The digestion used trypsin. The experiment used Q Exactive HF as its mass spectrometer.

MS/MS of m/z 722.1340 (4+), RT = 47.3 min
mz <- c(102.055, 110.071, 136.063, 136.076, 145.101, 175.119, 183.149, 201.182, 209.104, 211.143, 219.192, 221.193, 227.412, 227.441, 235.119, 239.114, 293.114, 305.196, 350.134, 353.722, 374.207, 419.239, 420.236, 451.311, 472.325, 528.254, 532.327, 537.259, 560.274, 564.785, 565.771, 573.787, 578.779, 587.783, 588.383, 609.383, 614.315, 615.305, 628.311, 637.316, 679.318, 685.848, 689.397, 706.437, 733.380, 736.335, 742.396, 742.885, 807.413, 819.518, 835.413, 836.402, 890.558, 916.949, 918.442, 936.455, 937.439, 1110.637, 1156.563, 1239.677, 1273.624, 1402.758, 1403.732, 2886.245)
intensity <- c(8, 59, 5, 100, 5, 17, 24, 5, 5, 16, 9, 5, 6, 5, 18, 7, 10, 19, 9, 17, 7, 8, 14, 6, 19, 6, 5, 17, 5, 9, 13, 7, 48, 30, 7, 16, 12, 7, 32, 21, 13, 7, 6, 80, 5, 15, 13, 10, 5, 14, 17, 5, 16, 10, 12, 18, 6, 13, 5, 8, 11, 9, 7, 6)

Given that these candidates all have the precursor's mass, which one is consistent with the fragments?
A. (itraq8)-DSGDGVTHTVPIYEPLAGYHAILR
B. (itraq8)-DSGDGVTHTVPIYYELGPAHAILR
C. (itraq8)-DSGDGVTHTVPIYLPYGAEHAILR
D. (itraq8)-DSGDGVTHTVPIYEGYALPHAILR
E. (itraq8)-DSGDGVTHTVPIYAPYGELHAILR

Answer: D, (itraq8)-DSGDGVTHTVPIYEGYALPHAILR.

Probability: 0.99
Fragment annotation:
imm. Y 136.076
y6 706.437
imm. H 110.071
b9-H2O++ 578.779
b10-H2O++ 628.311
b9++ 587.783
int(PI-CO) 183.149
b10++ 637.316
y5++ 305.196
y4 472.325
b7 936.455
int(PH) 235.119
b6 835.413
b8++ 537.259
y1 175.119
y6++ 353.722
y5 609.383
y8 890.558
int(PI) 211.143
b5 736.335
b1 420.236
y7 819.518
b4 679.318
b12++ 742.396
y10 1110.637
b7-H2O 918.442
b10 1273.624
int(YE) 293.114
b15++ 916.949
y12 1402.758
int(YEG) 350.134
int(ALPH) 419.239
imm. E 102.055
y11 1239.677
int(PIY) 374.207
b11++ 685.848
int(TH) 239.114
b8-H2O++ 528.254
y6-NH3 689.397
int(PHAIL) 532.327
a6 807.413
int(PIYEG) 560.274
int(HA) 209.104
b12-H2O++ 733.380
b9-H2O 1156.563